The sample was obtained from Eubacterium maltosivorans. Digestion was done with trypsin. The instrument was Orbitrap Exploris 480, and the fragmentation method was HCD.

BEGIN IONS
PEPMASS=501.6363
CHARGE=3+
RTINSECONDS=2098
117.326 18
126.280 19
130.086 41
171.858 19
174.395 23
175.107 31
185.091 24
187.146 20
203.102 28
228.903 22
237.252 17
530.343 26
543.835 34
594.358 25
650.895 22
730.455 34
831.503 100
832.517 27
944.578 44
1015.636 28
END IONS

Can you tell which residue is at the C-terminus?
Arginine, i.e. R.

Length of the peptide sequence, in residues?
The peptide is 14 residues long.

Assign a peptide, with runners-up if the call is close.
{"TTLTAAITTVLNKR": 0.99}

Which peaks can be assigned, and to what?
175.107  a2
185.091  b2-18
203.102  b2
530.343  y4
543.835  y10^2
594.358  y11^2
650.895  y12^2
730.455  y6
831.503  y7
944.578  y8
1015.636  y9

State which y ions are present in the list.
y4, y6, y7, y8, y9, y10, y11 and y12.

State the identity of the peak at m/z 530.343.
What appears at m/z 530.343 is y4, namely the last 4 residues (LNKR), charge 1+.

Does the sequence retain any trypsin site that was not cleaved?
The count is 1, after K13.

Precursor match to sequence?
The calculated m/z equals 501.6349; accordingly, the error equals +2.8 ppm.